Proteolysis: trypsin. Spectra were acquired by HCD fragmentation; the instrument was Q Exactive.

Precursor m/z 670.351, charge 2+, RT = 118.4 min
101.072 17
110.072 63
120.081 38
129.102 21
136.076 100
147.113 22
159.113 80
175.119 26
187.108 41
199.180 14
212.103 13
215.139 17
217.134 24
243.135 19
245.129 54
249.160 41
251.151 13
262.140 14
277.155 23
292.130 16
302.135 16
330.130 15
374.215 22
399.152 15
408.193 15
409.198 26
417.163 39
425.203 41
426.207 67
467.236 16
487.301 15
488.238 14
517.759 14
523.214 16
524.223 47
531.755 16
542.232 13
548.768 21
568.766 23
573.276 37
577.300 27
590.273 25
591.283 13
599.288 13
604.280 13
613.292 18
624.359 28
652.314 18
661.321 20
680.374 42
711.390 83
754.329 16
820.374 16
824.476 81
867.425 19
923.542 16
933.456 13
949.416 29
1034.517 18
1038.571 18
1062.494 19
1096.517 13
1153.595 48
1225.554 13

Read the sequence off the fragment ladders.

The precursor appears at m/z 670.351 with charge 2+; its neutral mass is 1338.687 Da.

From the C-terminus, the y series, with water plus one proton (19.018) as its origin:
y1 175.119: +156.101 = R
y3 374.215: +199.096 = tentatively A + Q, order unknown
y4 487.301: +113.086 = L/I
y5 624.359: +137.058 = H
y6 711.390: +87.031 = S
y7 824.476: +113.086 = L/I
y8 923.542: +99.066 = V
y9 1038.571: +115.029 = D
y10 1153.595: +115.024 = D
Beyond the last y ion, up to the whole peptide (MH+): 186.10 = tentatively S + V, order unknown

With a proton (1.007) as the starting point, the b ladder from the N-terminus reads:
b2 187.108: +186.101 = tentatively S + V, order unknown
b3 302.135: +115.027 = D
b4 417.163: +115.028 = D

Together the steps give (186.101 Da)DDVLSHL(199.096 Da)R, with each open stretch written as its mass. Any L could be I.

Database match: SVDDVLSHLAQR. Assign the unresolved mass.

Gap 186.101 -> SV (186.100)
Gap 199.096 -> AQ (199.096)
Peptide mass: 1338.689 Da (calculated).

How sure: 0.99
Annotated peaks: 101.07 = Q immonium | 110.07 = H immonium | 159.11 = a2 | 175.12 = y1 | 187.11 = b2 | 302.14 = b3 | 330.13 = int. VDD | 374.22 = y3 | 399.15 = b4-H2O | 417.16 = b4 | 487.30 = y4 | 577.30 = y10++ | 624.36 = y5 | 711.39 = y6 | 824.48 = y7 | 923.54 = y8 | 1038.57 = y9 | 1153.60 = y10